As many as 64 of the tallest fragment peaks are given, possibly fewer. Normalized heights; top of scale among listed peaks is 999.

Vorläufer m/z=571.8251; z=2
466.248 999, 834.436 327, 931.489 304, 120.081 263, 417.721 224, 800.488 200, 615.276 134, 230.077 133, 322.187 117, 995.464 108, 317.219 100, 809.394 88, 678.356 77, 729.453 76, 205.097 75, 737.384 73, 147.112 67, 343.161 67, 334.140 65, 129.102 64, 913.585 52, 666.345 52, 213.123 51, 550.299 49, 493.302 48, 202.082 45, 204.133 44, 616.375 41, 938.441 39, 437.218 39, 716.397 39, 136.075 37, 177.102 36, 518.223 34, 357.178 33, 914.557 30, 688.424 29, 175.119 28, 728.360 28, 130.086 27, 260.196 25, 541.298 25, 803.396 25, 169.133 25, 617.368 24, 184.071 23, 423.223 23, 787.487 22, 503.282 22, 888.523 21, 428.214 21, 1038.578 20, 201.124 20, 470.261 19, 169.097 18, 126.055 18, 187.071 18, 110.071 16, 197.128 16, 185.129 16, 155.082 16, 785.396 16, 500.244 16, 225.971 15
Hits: {"NDIAINELIK": 0.99}
Theoretical neutral mass: 1141.6343 Da | Precursor error: +1.2 ppm | Bonds covered: 6 of 9 | Order taken from the database: N1-D2, N6-L8
Fragment annotation:
466.248 999 = ?, 834.436 327 = ?, 931.489 304 = ?, 120.081 263 = ?, 417.721 224 = ?, 800.488 200 = y7, 615.276 134 = ?, 230.077 133 = b2, 322.187 117 = ?, 995.464 108 = ?, 317.219 100 = ?, 809.394 88 = ?, 678.356 77 = ?, 729.453 76 = y6, 205.097 75 = ?, 737.384 73 = ?, 147.112 67 = y1, 343.161 67 = b3, 334.140 65 = ?, 129.102 64 = y1-H2O, 913.585 52 = y8, 666.345 52 = ?, 213.123 51 = ?, 550.299 49 = ?, 493.302 48 = ?, 202.082 45 = a2, 204.133 44 = ?, 616.375 41 = y5, 938.441 39 = ?, 437.218 39 = ?, 716.397 39 = ?, 136.075 37 = ?, 177.102 36 = ?, 518.223 34 = ?, 357.178 33 = ?, 914.557 30 = ?, 688.424 29 = ?, 175.119 28 = ?, 728.360 28 = ?, 130.086 27 = y1-NH3, 260.196 25 = y2, 541.298 25 = ?, 803.396 25 = ?, 169.133 25 = ?, 617.368 24 = ?, 184.071 23 = ?, 423.223 23 = ?, 787.487 22 = ?, 503.282 22 = ?, 888.523 21 = ?, 428.214 21 = ?, 1038.578 20 = ?, 201.124 20 = ?, 470.261 19 = ?, 169.097 18 = ?, 126.055 18 = ?, 187.071 18 = ?, 110.071 16 = ?, 197.128 16 = ?, 185.129 16 = ?, 155.082 16 = ?, 785.396 16 = ?, 500.244 16 = ?, 225.971 15 = ?
Another precursor seems to contribute: FGEMQLDFR, 2+, precursor 571.77. Ions: y1 175.119, b2 205.097, y2 322.187, b3 334.140, y3 437.218, y4 550.299, y5 678.356, y6 809.394, y7 938.441, y8 995.464

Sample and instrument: Organism: Scophthalmus maximus. For digestion, trypsin was used. Recorded with HCD fragmentation (instrument: Q Exactive HF).